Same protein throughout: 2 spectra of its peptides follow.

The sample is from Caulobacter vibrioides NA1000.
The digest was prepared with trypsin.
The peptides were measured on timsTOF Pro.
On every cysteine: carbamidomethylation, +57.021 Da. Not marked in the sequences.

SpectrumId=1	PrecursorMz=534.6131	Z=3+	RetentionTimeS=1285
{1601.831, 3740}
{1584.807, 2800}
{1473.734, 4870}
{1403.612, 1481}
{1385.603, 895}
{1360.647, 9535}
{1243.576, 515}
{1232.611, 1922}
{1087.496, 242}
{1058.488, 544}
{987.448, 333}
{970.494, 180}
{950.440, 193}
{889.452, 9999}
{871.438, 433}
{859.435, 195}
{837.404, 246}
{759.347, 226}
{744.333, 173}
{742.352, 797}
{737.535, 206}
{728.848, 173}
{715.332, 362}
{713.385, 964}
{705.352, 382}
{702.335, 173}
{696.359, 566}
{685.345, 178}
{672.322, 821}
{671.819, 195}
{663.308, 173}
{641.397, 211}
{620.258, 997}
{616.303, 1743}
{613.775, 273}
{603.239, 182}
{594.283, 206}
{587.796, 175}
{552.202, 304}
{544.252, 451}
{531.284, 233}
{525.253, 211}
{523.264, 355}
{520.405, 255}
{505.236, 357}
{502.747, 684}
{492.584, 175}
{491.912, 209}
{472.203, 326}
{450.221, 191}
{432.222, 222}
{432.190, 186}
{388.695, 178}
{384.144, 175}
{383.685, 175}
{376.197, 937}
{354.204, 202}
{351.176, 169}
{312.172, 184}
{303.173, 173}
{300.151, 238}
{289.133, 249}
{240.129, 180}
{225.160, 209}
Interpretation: KIEGVADIRDESNR
P(correct): 0.99
Identified fragments:
b2-NH3: 225.160
b3-NH3: 354.204
y3: 376.197
y13^3+: 491.912
y8^2+: 502.747
y4: 505.236
y10^2+: 587.796
y5-NH3: 603.239
y11^2+: 616.303
y5: 620.258
y12-H2O^2+: 671.819
y12-NH3^2+: 672.322
b7-NH3: 696.359
b13-H2O^2+: 705.352
b7: 713.385
y13-NH3^2+: 728.848
y6-NH3: 759.347
y7-H2O: 871.438
y7: 889.452
y8-NH3: 987.448
y9-NH3: 1058.488
y12: 1360.647
y13: 1473.734
parent: 1601.831
Likely co-fragmented peptide: VVCGVHNMSSVEAGR, 3+, precursor 534.59. Ions: y4 432.222, y9 950.440, y10 1087.496, y13 1403.612

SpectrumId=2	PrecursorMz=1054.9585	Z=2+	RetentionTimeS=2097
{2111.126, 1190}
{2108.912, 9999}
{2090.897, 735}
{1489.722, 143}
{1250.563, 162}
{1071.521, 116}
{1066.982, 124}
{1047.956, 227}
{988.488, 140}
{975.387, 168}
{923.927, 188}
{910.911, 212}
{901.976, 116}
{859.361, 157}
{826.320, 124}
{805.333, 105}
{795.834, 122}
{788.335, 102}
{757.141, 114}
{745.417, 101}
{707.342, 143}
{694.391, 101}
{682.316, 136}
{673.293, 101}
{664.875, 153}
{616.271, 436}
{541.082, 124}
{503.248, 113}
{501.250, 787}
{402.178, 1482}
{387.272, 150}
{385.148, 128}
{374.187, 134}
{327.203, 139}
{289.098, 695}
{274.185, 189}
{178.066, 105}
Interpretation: CQIVDGDADM[Oxidation]EDEDLIVR
P(correct): 0.99
Identified fragments:
y2: 274.185
b2: 289.098
a3: 374.187
b3-NH3: 385.148
y3: 387.272
b3: 402.178
b4: 501.250
b5: 616.271
b6: 673.293
b7: 788.335
y14-H2O^2+: 795.834
b8: 859.361
y16^2+: 910.911
y8: 988.488
y10: 1250.563
parent: 2108.912

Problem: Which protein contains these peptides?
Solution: DNA gyrase subunit A (gyrA, A0A0H3C8L4).

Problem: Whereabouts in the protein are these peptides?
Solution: KIEGVADIRDESNR (293-306), CQIVDGDADMEDEDLIVR (519-536).

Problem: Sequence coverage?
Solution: 32 of 919 residues (3%).